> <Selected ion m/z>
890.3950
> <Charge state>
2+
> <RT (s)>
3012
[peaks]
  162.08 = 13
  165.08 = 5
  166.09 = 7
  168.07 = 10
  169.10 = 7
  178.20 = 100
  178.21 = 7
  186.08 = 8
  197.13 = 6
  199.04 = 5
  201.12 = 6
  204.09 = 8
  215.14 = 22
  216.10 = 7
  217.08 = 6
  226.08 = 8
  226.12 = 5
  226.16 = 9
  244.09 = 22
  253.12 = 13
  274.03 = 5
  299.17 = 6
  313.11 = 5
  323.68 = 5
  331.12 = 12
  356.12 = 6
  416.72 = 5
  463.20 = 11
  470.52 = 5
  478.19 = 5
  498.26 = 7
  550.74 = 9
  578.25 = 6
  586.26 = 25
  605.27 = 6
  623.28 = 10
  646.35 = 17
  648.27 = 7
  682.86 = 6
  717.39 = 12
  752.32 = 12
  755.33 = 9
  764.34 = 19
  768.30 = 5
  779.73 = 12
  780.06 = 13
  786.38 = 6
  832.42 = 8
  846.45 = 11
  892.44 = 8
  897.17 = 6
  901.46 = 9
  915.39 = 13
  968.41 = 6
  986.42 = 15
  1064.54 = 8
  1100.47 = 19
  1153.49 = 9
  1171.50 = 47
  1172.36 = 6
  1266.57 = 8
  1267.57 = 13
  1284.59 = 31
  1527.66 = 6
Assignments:
166.09: y1
253.12: y2
623.28: b5
752.32: b6
915.39: b7
986.42: b8
1100.47: b9
550.74: b9^2
1171.50: b10
586.26: b10^2
1284.59: b11
1527.66: b13
764.34: b13^2
478.19: y4-H2O
605.27: b5-H2O
968.41: b8-H2O
1153.49: b10-H2O
1266.57: b11-H2O
1267.57: b11-NH3
755.33: b13-H2O^2
215.14: a2
216.10: internal-NE-CO
217.08: internal-ES
226.08: internal-NE-H2O
244.09: internal-NE
299.17: internal-NAL
313.11: internal-NES-H2O
331.12: internal-NES
Possible peptides:
1. EINHEEYANALNESF 95%
Precursor error: +0.4 ppm
Bonds covered: 9 of 14
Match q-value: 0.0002
Residues the ladder does not order: E1-E5, N12-E13

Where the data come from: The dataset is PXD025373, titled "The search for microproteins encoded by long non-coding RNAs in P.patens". organism=Physcomitrium patens. Peptidomic mass spectrometry of the moss Physcomitrella patens was used to validate translation of small open reading frames predicted in long non-coding RNAs. Experimental condition: material: gametophore; extract: endogenous peptides. Protease: none. Note that the data were acquired on Q Exactive HF with HCD fragmentation.